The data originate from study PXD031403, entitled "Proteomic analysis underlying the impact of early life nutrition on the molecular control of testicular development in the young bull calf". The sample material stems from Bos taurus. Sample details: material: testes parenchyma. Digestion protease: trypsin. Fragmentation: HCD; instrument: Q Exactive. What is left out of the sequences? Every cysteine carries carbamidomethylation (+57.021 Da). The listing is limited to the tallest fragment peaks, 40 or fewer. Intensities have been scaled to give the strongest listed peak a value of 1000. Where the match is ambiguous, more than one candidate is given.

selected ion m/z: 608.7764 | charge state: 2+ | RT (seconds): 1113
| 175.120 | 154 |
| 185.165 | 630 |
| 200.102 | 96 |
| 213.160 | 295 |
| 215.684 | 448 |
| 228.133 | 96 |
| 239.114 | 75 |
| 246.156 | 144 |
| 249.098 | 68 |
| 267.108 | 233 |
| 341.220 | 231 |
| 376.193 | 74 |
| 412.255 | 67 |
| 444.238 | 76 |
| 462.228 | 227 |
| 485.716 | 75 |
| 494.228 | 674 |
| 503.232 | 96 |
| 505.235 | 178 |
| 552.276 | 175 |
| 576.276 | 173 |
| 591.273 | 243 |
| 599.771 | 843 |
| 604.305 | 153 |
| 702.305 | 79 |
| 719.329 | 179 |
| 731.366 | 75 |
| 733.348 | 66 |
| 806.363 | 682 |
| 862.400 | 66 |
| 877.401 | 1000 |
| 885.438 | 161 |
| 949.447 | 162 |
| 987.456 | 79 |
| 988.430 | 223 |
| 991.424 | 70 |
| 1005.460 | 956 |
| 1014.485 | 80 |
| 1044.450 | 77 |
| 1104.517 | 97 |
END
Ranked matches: {"QPEEEVENSR": "very strong"}
Chemical formula: C48H77N15O22
Calculated monoisotopic mass: 1215.5368 Da
Precursor error: +1.2 ppm
Backbone bonds with an ion: 7 of 9
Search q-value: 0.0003
Protein match: Pericentriolar material 1 (PCM1, A0A3Q1LX22)
Species: Bos taurus
Residues whose order the peaks leave open: Q1-P2, N8-S9
Peak identities:
ion	m/z
parent-H2O²⁺	599.771
y(4)	505.235
y(1)	175.120
y(5)	604.305
y(3)	376.193
y(8)	991.424
y(6)	733.348
y(7)	862.400